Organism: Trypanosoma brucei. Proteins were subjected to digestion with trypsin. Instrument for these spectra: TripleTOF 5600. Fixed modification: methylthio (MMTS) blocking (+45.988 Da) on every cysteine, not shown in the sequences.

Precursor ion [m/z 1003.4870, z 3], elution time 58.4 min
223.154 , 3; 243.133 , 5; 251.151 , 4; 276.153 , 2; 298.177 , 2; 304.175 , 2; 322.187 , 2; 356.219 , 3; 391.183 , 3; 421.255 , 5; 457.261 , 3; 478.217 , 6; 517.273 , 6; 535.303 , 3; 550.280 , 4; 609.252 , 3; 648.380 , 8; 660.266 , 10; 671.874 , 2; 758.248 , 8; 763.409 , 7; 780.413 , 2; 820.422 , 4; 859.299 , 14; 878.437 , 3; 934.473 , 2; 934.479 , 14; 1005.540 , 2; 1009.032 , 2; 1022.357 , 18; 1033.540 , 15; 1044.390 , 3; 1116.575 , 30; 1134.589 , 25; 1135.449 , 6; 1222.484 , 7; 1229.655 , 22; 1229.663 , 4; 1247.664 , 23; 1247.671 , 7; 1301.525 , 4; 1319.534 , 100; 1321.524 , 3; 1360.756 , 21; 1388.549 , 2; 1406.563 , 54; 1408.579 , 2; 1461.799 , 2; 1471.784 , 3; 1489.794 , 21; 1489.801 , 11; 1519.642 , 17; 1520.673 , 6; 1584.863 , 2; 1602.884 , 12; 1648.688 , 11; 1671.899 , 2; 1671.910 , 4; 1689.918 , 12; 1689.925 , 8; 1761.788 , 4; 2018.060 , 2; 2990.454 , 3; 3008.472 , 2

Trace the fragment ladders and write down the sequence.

Taking the precursor at m/z 1003.4870 with its charge of 3+, we get a neutral mass of 3007.439 Da.

y ladder, read from the C-terminal end, beginning with water plus a proton (19.018):
y2 276.153: +257.135 = tentatively A + W, or E + K, or R + T, order unknown
y3 391.183: +115.030 = D
y4 478.217: +87.034 = S
y5 609.252: +131.035 = M
y6 758.248: +148.996 = C(+45.99)
y7 859.299: +101.051 = T
y8 1022.357: +163.058 = Y
y9 1135.449: +113.092 = L/I
y10 1222.484: +87.035 = S
y11 1319.534: +97.050 = P
y12 1406.563: +87.029 = S
y13 1519.642: +113.079 = L/I
y14 1648.688: +129.046 = E
y15 1761.788: +113.100 = L/I
What is left from the last y ion to MH+: 1246.66 = an unread stretch

b-ion series, N-terminus onward, starting at 1.007 (a proton):
b2 251.151: +250.144 = tentatively H + L/I, order unknown
b3 322.187: +71.036 = A
b4 421.255: +99.068 = V
b? 535.303: +114.048 = a mass that would fit N, or G + G
b? 648.380: +113.077 = L/I
b? 763.409: +115.029 = D
b? 820.422: +57.013 = G
b? 934.473: +114.051 = N
b? 1033.540: +99.067 = V
b? 1134.589: +101.049 = T
b? 1247.671: +113.082 = L/I
b? 1360.756: +113.085 = L/I
b? 1489.801: +129.045 = E
b? 1602.884: +113.083 = L/I
b? 1689.918: +87.034 = S

Together the steps give [250.144 Da]AV[114.048 Da]LDGNVTLLELSPSLYTCMSD[257.135 Da], with each open stretch written as its mass. Read L as L or I.

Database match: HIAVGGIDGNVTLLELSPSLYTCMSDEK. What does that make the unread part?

- HI: calculated 250.143, observed 250.144
- GG: calculated 114.043, observed 114.048
- EK: calculated 257.138, observed 257.135
Its calculated mass is 3007.434 Da, and the precursor gives 3007.439.

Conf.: 0.99
Fragment assignments:
a2	223.15
LE internal	243.13
b2	251.15
y2	276.15
LSP internal	298.18
b3-H2O	304.18
b3	322.19
LLE internal	356.22
y3	391.18
b4	421.26
TLLE internal	457.26
y4	478.22
b11++	517.27
b6	535.30
y5	609.25
b7	648.38
y11++	660.27
b14-H2O++	671.87
y6	758.25
b8	763.41
b9	820.42
y7	859.30
b10	934.47
a11	1005.54
y8	1022.36
b11	1033.54
b12-H2O	1116.58
b12	1134.59
y9	1135.45
y10	1222.48
b13-H2O	1229.66
b13	1247.67
y11-H2O	1301.53
y11	1319.53
b14	1360.76
y12-H2O	1388.55
y12	1406.56
a15	1461.80
b15-H2O	1471.78
b15	1489.80
y13	1519.64
b16-H2O	1584.86
b16	1602.88
y14	1648.69
b17-H2O	1671.91
b17	1689.92
y15	1761.79
precursor	3008.47